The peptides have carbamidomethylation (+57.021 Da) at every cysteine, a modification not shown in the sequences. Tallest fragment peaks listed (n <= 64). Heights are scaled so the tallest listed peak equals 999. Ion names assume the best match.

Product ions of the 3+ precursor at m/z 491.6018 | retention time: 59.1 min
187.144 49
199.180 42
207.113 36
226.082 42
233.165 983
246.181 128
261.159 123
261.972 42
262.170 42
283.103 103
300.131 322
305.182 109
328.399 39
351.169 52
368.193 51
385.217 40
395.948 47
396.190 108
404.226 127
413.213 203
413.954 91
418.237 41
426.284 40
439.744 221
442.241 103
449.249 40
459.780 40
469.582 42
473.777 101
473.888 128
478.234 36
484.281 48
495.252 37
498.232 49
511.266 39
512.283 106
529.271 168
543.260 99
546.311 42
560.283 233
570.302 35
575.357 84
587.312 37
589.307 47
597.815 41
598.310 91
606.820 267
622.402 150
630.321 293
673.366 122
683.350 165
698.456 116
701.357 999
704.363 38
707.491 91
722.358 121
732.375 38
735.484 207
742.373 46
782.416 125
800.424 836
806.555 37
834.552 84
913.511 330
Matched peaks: 305.182 -> y(3), 442.241 -> y(4), 529.271 -> y(5), 630.321 -> y(6), 701.357 -> y(7), 800.424 -> y(8), 913.511 -> y(9), 606.820 -> y(12) 2+, 261.159 -> b(2), 560.283 -> b(5), 673.366 -> b(6), 511.266 -> y(5)-H2O, 683.350 -> y(7)-H2O, 782.416 -> y(8)-H2O, 512.283 -> y(10)-H2O 2+, 597.815 -> y(12)-H2O 2+, 598.310 -> y(12)-NH3 2+, 543.260 -> b(5)-NH3, 233.165 -> a(2), 300.131 -> internal GNQ, 413.213 -> internal IGNQ
Putative peptide: FIGNQLVATSHTGK
Match confidence: near certain, 99%
Modifications: none; Theoretical neutral mass: 1471.7783 Da; Precursor error: +3.6 ppm; Matched intensity: 65%; From protein: BTB/POZ domain-containing protein KCTD3 (KCTD3, Q9Y597); Location: 286-299; Protein's organism: Homo sapiens; Observed mass: 1471.784 Da

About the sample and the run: The sample was prepared from Homo sapiens. Sample details: run type: fraction series; material: cell lysate tryptic digest; method: 2D SCX-RP UHPLC-MS/MS, long gradients; fraction: SCX 100 mM salt step. Dissociation method: HCD.